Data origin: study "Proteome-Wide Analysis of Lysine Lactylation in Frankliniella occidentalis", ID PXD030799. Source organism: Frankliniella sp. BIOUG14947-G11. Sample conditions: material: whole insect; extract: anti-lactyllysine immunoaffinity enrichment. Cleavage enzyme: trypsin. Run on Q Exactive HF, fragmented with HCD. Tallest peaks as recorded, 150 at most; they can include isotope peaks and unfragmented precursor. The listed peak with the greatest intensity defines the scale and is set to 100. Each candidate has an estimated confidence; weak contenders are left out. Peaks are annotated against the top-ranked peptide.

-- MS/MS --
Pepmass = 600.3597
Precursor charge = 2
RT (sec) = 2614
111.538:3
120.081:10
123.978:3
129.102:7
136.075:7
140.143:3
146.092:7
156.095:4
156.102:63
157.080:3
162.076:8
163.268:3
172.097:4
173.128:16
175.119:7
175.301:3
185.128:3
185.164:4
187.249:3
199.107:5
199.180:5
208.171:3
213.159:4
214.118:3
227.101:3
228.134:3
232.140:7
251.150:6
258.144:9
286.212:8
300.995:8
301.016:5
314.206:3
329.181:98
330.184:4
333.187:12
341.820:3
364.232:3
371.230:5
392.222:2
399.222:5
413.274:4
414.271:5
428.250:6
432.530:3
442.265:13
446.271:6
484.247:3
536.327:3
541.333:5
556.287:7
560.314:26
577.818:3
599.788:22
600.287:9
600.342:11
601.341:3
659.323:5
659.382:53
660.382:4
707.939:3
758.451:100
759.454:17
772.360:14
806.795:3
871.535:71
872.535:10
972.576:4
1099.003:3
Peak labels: y1 at 175.12 | y2 at 232.14 | y3 at 333.19 | y4 at 446.27 | y5 at 560.31 | y6 at 659.38 | y7 at 758.45 | y8 at 871.54 | y9^2 at 536.33 | b3 at 329.18 | b4 at 442.27 | b5 at 541.33 | a4 at 414.27 | int IV-28 at 185.16 | int IV at 213.16 | int VN at 214.12 | int NL at 228.13 | int GK[Lactyl] at 258.14 | int K[Lactyl]I-28 at 286.21 | int K[Lactyl]I at 314.21 | int GK[Lactyl]I at 371.23 | int K[Lactyl]IV at 413.27 | int VNLT at 428.25 | b3 iso1 at 330.18 | y6 iso1 at 660.38 | y7 iso1 at 759.45 | y8 iso1 at 872.54
Proposed peptides:
  AGK[Lactyl]IVVNLTGR (90%)
Modified residues: lactylation on K3; Monoisotopic mass: 1198.7034 Da; Error: +1.2 ppm; Stretches of unproven order: A1-G2